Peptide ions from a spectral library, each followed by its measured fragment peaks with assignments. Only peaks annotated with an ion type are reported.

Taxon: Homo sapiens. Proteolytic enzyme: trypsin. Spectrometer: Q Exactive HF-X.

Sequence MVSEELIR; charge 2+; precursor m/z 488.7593
102.055:5% E immonium
104.053:35% M immonium
175.119:43% y1
203.121:99% a2
231.116:12% b2
288.201:6% y2
346.124:17% internal-SEE
401.291:10% y3
459.205:10% internal-SEEL
530.329:16% y4
746.403:100% y6
845.469:18% y7
Chance of being right: 99%

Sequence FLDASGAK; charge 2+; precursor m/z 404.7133
120.081:100% F immonium
129.102:12% y1-H2O
130.086:8% y1-NH3
145.061:3% internal-SG
147.113:13% y1
159.077:4% internal-AS
187.072:4% internal-DA
198.088:2% internal-ASG-H2O
200.139:2% y2-H2O
201.123:1% y2-NH3
216.098:2% internal-ASG
218.150:5% y2
229.117:2% internal-LD
233.165:11% a2
275.171:7% y3
331.125:2% internal-DASG
344.192:1% y4-H2O
362.204:6% y4
433.240:4% y5
548.268:5% y6
661.350:1% y7
Chance of being right: 99%

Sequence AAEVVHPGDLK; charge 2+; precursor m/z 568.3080
115.087:44% a2
143.081:44% b2
147.113:29% y1
260.195:58% y2
272.123:49% b3
371.194:31% b4
529.299:100% y5
648.346:17% y6-H2O
666.358:40% y6
765.412:30% y7
864.497:24% y8
876.421:43% b9
Chance of being right: 99%